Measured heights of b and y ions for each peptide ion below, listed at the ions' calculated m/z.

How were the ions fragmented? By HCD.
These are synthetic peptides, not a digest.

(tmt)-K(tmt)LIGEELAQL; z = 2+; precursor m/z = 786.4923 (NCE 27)
260.160 : 9 = y2
331.198 : 4 = y3
444.282 : 1 = y4
500.334 : 4 = b5++
564.855 : 14 = b6++
587.428 : 2 = b1
621.397 : 30 = b7++
656.916 : 55 = b8++
700.512 : 2 = b2
720.945 : 100 = b9++
759.388 : 1 = y7
813.596 : 3 = b3
999.660 : 2 = b5
1128.703 : 3 = b6
1241.787 : 6 = b7
1312.824 : 11 = b8

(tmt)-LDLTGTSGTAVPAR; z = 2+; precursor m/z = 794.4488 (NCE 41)
175.119 : 60 = y1
246.156 : 3 = y2
343.209 : 41 = y3
343.254 : 23 = b1
442.277 : 8 = y4
458.281 : 100 = b2
513.314 : 7 = y5
571.365 : 21 = b3
614.362 : 2 = y6
671.383 : 7 = y7
672.413 : 18 = b4
729.434 : 17 = b5
758.416 : 6 = y8
830.482 : 12 = b6
859.463 : 4 = y9
916.485 : 13 = y10
917.514 : 8 = b7
974.536 : 12 = b8
1017.532 : 11 = y11
1075.583 : 13 = b9
1130.616 : 28 = y12
1146.620 : 9 = b10
1245.643 : 11 = y13

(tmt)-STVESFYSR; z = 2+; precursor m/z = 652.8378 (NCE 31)
175.119 : 72 = y1
262.151 : 11 = y2
317.202 : 37 = b1
418.250 : 27 = b2
425.214 : 12 = y3
517.318 : 27 = b3
572.283 : 11 = y4
646.361 : 100 = b4
659.315 : 96 = y5
733.393 : 63 = b5
788.357 : 26 = y6
880.461 : 91 = b6
887.426 : 29 = y7
988.473 : 52 = y8
1043.525 : 58 = b7
1130.557 : 41 = b8

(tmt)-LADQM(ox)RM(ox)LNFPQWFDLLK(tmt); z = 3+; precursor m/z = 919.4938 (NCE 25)
343.254 : 28 = b1
376.276 : 72 = y1
414.291 : 10 = b2
489.360 : 36 = y2
529.318 : 85 = b3
602.444 : 100 = y3
638.369 : 44 = y8++
667.842 : 18 = b9++
711.903 : 23 = y9++
717.471 : 33 = y4
741.376 : 56 = b10++
789.902 : 10 = b11++
804.412 : 8 = b5
853.931 : 44 = b12++
864.539 : 54 = y5
946.971 : 41 = b13++
1020.505 : 26 = b14++
1050.619 : 51 = y6
1078.019 : 79 = b15++
1114.582 : 64 = y15++
1134.561 : 21 = b16++
1191.103 : 15 = b17++
1207.614 : 15 = y17++
1275.730 : 49 = y8
1481.744 : 21 = b10

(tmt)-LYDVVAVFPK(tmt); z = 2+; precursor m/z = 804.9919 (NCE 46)
343.254 : 28 = b1
376.276 : 19 = y1
473.328 : 44 = y2
506.318 : 11 = b2
620.397 : 5 = y3
621.345 : 100 = b3
720.413 : 33 = b4
790.502 : 1 = y5
819.481 : 23 = b5
890.518 : 15 = b6
989.587 : 1 = b7

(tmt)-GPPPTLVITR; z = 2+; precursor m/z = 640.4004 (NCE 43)
175.119 : 72 = y1
276.167 : 15 = y2
287.192 : 100 = b1
384.244 : 33 = b2
389.251 : 11 = y3
400.255 : 7 = y7++
448.782 : 17 = y8++
481.297 : 3 = b3
488.319 : 8 = y4
497.308 : 3 = y9++
601.403 : 7 = y5
679.398 : 32 = b5
702.451 : 5 = y6
792.482 : 31 = b6
799.504 : 17 = y7
891.550 : 15 = b7
896.556 : 17 = y8
993.609 : 18 = y9
1004.634 : 2 = b8

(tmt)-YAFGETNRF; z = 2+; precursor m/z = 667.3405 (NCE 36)
166.086 : 7 = y1
322.187 : 5 = y2
393.234 : 54 = b1
464.271 : 48 = b2
537.278 : 26 = y4
584.801 : 25 = b8++
611.339 : 31 = b3
668.361 : 100 = b4
723.342 : 20 = y6
797.403 : 63 = b5
870.410 : 27 = y7
898.451 : 26 = b6
941.448 : 55 = y8
1012.494 : 24 = b7

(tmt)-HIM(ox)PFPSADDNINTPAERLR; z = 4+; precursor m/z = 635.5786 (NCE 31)
175.119 : 3 = y1
240.660 : 4 = b2++
314.178 : 32 = b3++
362.704 : 6 = b4++
367.229 : 11 = b1
421.746 : 1 = y7++
436.239 : 3 = b5++
480.313 : 13 = b2
556.948 : 7 = y15+++
592.331 : 12 = y10++
627.349 : 29 = b3
649.844 : 9 = y11++
707.358 : 3 = y12++
724.401 : 2 = b4
741.437 : 1 = y6
742.876 : 6 = y13++
786.392 : 10 = y14++
834.919 : 100 = y15++
871.470 : 3 = b5
908.453 : 3 = y16++
956.979 : 14 = y17++

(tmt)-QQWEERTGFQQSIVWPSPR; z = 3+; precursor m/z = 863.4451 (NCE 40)
120.081 : 67 = imm(F)
175.119 : 100 = y1
272.172 : 35 = y2
358.229 : 64 = b1
359.204 : 9 = y3
456.257 : 94 = y4
486.287 : 63 = b2
543.780 : 9 = b6++
642.336 : 51 = y5
672.367 : 40 = b3
696.349 : 13 = b9++
741.404 : 37 = y6
760.378 : 28 = b10++
801.409 : 64 = b4
824.407 : 35 = b11++
829.942 : 22 = y14++
867.924 : 88 = b12++
894.463 : 23 = y15++
924.466 : 50 = b13++
930.452 : 27 = b5
941.520 : 36 = y8
974.000 : 31 = b14++
1069.579 : 42 = y9
1116.053 : 15 = y18++
1197.637 : 26 = y10
1207.608 : 21 = b18++
1401.727 : 15 = y12
1502.775 : 23 = y13

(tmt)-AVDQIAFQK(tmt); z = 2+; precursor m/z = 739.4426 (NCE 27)
301.207 : 25 = b1
376.276 : 27 = y1
400.276 : 28 = b2
504.334 : 23 = y2
515.303 : 100 = b3
643.361 : 25 = b4
651.403 : 25 = y3
722.440 : 49 = y4
756.445 : 34 = b5
827.482 : 23 = b6
835.524 : 12 = y5
963.582 : 56 = y6
974.551 : 11 = b7
1078.609 : 18 = y7
1102.609 : 12 = b8
1177.678 : 14 = y8

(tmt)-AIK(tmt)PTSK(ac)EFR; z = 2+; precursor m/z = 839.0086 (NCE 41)
175.119 : 52 = y1
301.207 : 100 = b1
322.187 : 66 = y2
414.291 : 49 = b2
451.230 : 6 = y3
485.328 : 4 = b5++
528.845 : 3 = b6++
613.897 : 4 = b7++
621.336 : 6 = y4
678.419 : 8 = b8++
688.909 : 2 = y9++
708.367 : 8 = y5
751.953 : 2 = b9++
771.549 : 18 = b3
906.468 : 30 = y7
1056.682 : 2 = b6
1263.726 : 5 = y8
1376.810 : 4 = y9
1502.898 : 8 = b9

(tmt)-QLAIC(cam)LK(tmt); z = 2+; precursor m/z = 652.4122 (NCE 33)
358.229 : 100 = b1
376.276 : 46 = y1
471.313 : 55 = b2
489.360 : 25 = y2
542.350 : 74 = b3
649.390 : 72 = y3
655.434 : 44 = b4
762.474 : 43 = y4
815.465 : 19 = b5
833.512 : 60 = y5
928.549 : 14 = b6
946.596 : 63 = y6

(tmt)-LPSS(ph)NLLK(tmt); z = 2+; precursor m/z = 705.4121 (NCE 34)
343.254 : 100 = b1
376.276 : 30 = y1
440.307 : 2 = b2
489.360 : 16 = y2
527.339 : 3 = b3
534.289 : 5 = y7++
602.444 : 5 = y3
716.487 : 10 = y4
883.485 : 1 = y5
921.464 : 1 = b6
1034.548 : 2 = b7
1067.570 : 9 = y7

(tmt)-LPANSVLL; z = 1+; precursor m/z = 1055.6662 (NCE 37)
245.186 : 2 = y2
343.254 : 100 = b1
440.307 : 10 = b2
511.344 : 13 = b3
625.387 : 24 = b4
712.419 : 35 = b5
713.419 : 4 = y7
811.488 : 14 = b6
924.572 : 5 = b7